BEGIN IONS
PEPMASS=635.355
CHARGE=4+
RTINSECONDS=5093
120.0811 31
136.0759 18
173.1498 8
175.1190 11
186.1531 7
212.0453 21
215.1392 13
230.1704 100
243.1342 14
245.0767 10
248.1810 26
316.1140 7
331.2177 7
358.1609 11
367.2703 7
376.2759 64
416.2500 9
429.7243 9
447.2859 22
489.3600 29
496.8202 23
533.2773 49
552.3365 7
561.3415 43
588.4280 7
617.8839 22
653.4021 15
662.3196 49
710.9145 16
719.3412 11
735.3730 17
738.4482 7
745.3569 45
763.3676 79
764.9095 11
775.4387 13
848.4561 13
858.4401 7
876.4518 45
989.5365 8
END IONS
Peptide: [TMT6plex]-TSDETLLEDAIEVC[Carbamidomethyl]K[TMT6plex]K[TMT6plex]
Match confidence: 99%
Modified residues: a TMT 6/10/11-plex tag on the N-terminus, carbamidomethylation on C14, a TMT 6/10/11-plex tag on K15 and a TMT 6/10/11-plex tag on K16
Chemical formula: C101[13C]12H191N22[15N]3O37S
Calculated mass: 2537.3867 Da
Cleavages seen: 14 of 15
Protein: Ubiquitin carboxyl-terminal hydrolase isozyme L3 (Uchl3, Q9JKB1)
Location: 196-211
Order not fixed by the main ion series: S2-D3
Identified fragments:
whole tag	230.1704
b5	763.3676
y1	376.2759
b3	533.2773
b4	662.3196
b6	876.4518
b5-H2O	745.3569
y5^2+	561.3415
y4^2+	496.8202
y6^2+	617.8839
y3^2+	447.2859
a5	735.3730
y8^2+	710.9145
y7^2+	653.4021
LE internal	243.1342
y9^2+	775.4387
a6	848.4561
TL internal	215.1392
LED internal	358.1609
DE internal	245.0767
b7	989.5365
b6-H2O	858.4401
y2^2+	367.2703
b1	331.2177
EDA internal	316.1140
y5-H2O^2+	552.3365

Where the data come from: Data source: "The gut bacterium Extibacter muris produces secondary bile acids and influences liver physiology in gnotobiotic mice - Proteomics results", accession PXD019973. The sample analysed here came from Mus musculus. Recorded for this sample: material: liver. Proteins were proteolysed with trypsin. The peptides were measured on Q Exactive HF.